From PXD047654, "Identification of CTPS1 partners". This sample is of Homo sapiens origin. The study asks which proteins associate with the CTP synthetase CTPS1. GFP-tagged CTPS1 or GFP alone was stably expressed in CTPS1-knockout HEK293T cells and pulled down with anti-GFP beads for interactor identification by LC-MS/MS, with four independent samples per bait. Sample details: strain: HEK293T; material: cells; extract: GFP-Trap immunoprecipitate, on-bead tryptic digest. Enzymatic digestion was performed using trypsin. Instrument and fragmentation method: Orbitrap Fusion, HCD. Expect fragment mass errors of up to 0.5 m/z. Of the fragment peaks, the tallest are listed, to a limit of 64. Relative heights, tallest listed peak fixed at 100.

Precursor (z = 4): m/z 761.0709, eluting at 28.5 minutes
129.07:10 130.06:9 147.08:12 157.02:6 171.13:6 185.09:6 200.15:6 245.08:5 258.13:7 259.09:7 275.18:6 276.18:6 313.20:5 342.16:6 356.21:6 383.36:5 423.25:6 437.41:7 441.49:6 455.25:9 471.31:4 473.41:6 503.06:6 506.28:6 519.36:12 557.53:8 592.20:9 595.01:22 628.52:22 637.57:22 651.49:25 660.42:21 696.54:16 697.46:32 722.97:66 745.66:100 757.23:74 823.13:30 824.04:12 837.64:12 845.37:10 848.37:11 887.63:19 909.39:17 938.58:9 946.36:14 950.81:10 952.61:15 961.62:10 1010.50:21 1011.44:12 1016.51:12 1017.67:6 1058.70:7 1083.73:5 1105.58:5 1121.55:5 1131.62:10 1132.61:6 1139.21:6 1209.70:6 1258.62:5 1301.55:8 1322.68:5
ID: WTHDKYQGDGIVEDEEETM(+15.99)ENNEEK - 0.99
Mods: oxidation on M19 | Elemental formula: C126H185N33O53S | Calculated monoisotopic mass: 3040.2516 Da | Mass error: +0.9 ppm | Matched intensity: 28% | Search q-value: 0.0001 | Source protein: Bcl-2-associated transcription factor 1 (BCLAF1, Q9NYF8) | Residues: 887-911 | Species: Homo sapiens | Observed mass: 3040.254 Da | Residues the ladder does not order: W1-G10, V12-D14, M19-N21, N22-E24
Peaks accounted for:
129.07 10 y1-H2O
130.06 9 ?
147.08 12 y1
157.02 6 ?
171.13 6 ?
185.09 6 ?
200.15 6 ?
245.08 5 ?
258.13 7 y2-H2O
259.09 7 y2-NH3
275.18 6 ?
276.18 6 ?
313.20 5 ?
342.16 6 ?
356.21 6 ?
383.36 5 ?
423.25 6 ?
437.41 7 ?
441.49 6 ?
455.25 9 y7++
471.31 4 ?
473.41 6 ?
503.06 6 ?
506.28 6 ?
519.36 12 y4
557.53 8 ?
592.20 9 b15+++
595.01 22 b10++
628.52 22 ?
637.57 22 ?
651.49 25 b11++
660.42 21 ?
696.54 16 ?
697.46 32 ?
722.97 66 ?
745.66 100 ?
757.23 74 ?
823.13 30 b14++
824.04 12 ?
837.64 12 ?
845.37 10 ?
848.37 11 ?
887.63 19 b15++
909.39 17 y7
938.58 9 ?
946.36 14 ?
950.81 10 ?
952.61 15 ?
961.62 10 ?
1010.50 21 y8
1011.44 12 y8 isotope
1016.51 12 b8 or b17++
1017.67 6 ?
1058.70 7 ?
1083.73 5 ?
1105.58 5 ?
1121.55 5 y9-H2O
1131.62 10 b9 or b19-H2O++
1132.61 6 ?
1139.21 6 ?
1209.70 6 ?
1258.62 5 ?
1301.55 8 b11
1322.68 5 ?